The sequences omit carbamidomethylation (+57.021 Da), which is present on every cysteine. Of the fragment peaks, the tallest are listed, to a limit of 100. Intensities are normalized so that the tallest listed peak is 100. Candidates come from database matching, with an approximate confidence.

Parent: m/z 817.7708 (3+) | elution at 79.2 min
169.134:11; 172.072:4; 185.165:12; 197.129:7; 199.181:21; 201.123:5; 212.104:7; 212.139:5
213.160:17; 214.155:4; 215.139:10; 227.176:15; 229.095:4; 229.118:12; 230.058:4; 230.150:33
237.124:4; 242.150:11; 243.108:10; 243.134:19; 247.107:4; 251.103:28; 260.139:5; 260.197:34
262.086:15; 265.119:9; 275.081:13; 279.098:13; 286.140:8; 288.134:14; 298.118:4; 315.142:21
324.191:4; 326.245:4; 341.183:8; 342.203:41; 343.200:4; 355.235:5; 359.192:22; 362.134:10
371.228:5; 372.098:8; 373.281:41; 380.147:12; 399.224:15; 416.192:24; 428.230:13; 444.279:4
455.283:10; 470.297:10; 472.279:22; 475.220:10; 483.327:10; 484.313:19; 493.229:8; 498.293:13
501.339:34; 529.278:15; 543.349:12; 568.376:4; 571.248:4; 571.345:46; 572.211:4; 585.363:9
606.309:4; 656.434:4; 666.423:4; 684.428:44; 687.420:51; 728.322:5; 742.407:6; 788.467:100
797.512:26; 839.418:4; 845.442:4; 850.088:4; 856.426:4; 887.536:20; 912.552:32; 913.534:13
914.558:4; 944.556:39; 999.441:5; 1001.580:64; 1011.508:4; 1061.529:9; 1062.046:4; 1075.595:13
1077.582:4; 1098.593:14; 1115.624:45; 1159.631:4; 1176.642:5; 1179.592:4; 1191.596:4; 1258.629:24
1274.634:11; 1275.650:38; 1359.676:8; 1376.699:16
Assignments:
260.20	y2
373.28	y3
501.34	y4
687.42	y5
788.47	y6
887.54	y7
944.56	y8
1001.58	y9
1115.62	y10
1275.65	y11
1376.70	y12
230.15	b2
359.19	b3
472.28	b4
571.35	b5
684.43	b6
797.51	b7
1075.60	b9
1176.64	b10
483.33	y4-H2O
484.31	y4-NH3
1098.59	y10-NH3
1258.63	y11-NH3
1359.68	y12-NH3
212.14	b2-H2O
341.18	b3-H2O
666.42	b6-H2O
1159.63	b10-NH3
444.28	a4
543.35	a5
656.43	a6
172.07	int(NG)
185.17	int(LV-CO)
199.18	int(LL-CO)
201.12	int(VT)
213.16	int(LV)
214.16	int(QL-CO)
215.14	int(EL-CO)
227.18	int(LL)
229.10	int(NGG)
229.12	int(LD)
237.12	int(YT-CO)
242.15	int(QL)
243.13	int(EL)
247.11	int(YT-H2O)
251.10	int(DY-CO)
260.14	int(TW-CO)
262.09	int(TC)
265.12	int(YT)
275.08	int(CN)
279.10	int(DY)
288.13	int(TW)
324.19	int(ELV-H2O)
326.25	int(LVL)
342.20	int(ELV)
355.24	int(QLL)
362.13	int(DYT-H2O)
371.23	int(KEL)
380.15	int(DYT)
416.19	int(TWQ)
428.23	int(WQL)
455.28	int(ELVL)
470.30	int(KELV)
493.23	int(LDYT)
529.28	int(TWQL)
Proposed sequence: TKELVLLDYTCNGGVTWQLLK
Match confidence: near certain
Other candidates: none found
Molecular formula: C111H179N27O33S; Error: +1.1 ppm; Bonds covered: 17 of 20; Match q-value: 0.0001; Protein match: Reelin (DPMN_004902, A0A9D4RW06); Species: Dreissena polymorpha; Observed mass: 2450.291 Da

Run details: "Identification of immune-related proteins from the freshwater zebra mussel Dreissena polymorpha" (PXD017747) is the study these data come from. Derived from Dreissena polymorpha. Digestion of the proteins employed trypsin. For these measurements the instrument was Q Exactive HF.